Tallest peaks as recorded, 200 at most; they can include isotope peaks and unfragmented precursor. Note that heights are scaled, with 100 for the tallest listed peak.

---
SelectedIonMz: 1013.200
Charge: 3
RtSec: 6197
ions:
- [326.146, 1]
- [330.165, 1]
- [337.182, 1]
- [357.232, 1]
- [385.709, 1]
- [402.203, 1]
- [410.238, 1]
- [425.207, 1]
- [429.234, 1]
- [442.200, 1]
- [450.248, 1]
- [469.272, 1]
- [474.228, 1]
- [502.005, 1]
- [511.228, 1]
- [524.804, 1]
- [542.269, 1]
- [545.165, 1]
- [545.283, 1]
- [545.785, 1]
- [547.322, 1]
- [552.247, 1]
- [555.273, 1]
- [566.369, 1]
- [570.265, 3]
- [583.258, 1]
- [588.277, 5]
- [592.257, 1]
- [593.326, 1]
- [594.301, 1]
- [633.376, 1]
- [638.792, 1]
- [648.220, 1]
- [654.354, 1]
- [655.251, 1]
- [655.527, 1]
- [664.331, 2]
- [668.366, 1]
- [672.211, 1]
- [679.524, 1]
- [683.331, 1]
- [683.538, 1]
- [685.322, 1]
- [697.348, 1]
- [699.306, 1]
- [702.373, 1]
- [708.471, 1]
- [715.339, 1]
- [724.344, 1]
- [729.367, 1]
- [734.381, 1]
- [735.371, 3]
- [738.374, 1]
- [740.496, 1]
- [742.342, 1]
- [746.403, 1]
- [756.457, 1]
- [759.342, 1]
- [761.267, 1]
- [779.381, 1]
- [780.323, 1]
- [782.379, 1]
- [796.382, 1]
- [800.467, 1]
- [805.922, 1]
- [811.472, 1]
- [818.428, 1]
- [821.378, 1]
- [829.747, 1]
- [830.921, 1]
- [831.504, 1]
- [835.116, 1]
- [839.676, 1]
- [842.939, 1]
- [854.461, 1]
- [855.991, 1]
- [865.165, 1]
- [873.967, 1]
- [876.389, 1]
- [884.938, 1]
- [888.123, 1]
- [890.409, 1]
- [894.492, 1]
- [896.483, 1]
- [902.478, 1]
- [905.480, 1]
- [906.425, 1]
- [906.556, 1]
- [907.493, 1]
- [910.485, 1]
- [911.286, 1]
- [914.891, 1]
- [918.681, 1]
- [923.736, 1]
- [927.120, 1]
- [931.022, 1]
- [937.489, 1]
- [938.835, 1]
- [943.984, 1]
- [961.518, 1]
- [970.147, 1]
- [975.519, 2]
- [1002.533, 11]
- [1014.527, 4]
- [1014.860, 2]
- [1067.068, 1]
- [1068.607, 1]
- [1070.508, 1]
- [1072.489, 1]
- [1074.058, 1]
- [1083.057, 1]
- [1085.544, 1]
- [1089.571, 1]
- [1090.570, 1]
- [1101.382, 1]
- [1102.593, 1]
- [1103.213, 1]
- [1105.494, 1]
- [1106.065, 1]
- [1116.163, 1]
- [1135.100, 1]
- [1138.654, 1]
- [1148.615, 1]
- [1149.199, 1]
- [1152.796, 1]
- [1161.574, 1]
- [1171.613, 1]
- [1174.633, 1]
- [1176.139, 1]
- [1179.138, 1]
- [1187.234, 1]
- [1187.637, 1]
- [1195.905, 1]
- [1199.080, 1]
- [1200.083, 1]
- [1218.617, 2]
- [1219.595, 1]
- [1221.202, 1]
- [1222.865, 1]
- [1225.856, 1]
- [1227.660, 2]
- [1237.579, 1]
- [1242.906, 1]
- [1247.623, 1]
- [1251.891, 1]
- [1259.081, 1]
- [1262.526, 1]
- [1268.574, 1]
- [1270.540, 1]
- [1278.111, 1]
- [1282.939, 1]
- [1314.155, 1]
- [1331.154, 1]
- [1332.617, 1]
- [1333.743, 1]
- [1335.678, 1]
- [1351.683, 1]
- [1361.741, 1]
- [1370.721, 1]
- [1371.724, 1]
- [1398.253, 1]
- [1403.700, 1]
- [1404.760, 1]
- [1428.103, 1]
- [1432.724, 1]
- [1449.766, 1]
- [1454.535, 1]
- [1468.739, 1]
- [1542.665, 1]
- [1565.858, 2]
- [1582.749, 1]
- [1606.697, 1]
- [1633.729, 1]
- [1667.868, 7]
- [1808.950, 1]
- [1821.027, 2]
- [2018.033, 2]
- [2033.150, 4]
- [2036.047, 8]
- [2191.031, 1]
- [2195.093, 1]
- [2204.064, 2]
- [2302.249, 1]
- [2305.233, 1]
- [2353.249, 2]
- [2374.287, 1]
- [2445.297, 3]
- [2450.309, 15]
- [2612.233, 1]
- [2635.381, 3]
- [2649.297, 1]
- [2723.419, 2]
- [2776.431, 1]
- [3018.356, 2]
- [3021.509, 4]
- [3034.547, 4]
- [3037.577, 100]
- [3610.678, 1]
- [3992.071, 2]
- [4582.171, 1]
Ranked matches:
1) LGGSSWPGYVRPLPPAAIESPAVAAPAYSR (confidence 90%)
Chemical formula: C140H213N37O39
Calculated monoisotopic mass: 3036.5821 Da
Protein match: Heat shock protein beta-1 (HSPB1, P04792)
Residues the ladder does not order: L1-G3, Y9-L13, P15-A16, A17-I18, P26-A27, S29-R30
Assignments: 330.165 -> int. IES, 402.203 -> b5+, 410.238 -> int. PAVAA, 425.207 -> y3+, 545.283 -> y11++, 547.322 -> int. PLPPAA, 570.265 -> b6-H2O+, 588.277 -> b6+, 664.331 -> y6+, 685.322 -> b7+, 724.344 -> b8-H2O+, 734.381 -> b14++, 735.371 -> y7+, 742.342 -> b8+, 818.428 -> b16++, 905.480 -> y9+, 910.485 -> b18++, 937.489 -> y27+++, 1002.533 -> y10+, 1067.068 -> b21++, 1089.571 -> y11+, 1090.570 -> y11+ isotope, 1102.593 -> b22++, 1148.615 -> y22++, 1187.637 -> b24++, 1218.617 -> y12+, 1370.721 -> b13+, 1449.766 -> b14-H2O+, 1667.868 -> y17+, 2018.033 -> b20-H2O+, 2036.047 -> b20+, 2353.249 -> y23+, 2374.287 -> b24+, 2445.297 -> b25+, 2450.309 -> y24+, 2723.419 -> y26+, 2776.431 -> b28+, 3037.577 -> prec+

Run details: organism=Homo sapiens. The sample: material: esophageal biopsy. The peptides result from digestion with trypsin. The experiment used timsTOF Pro 2 as its mass spectrometer.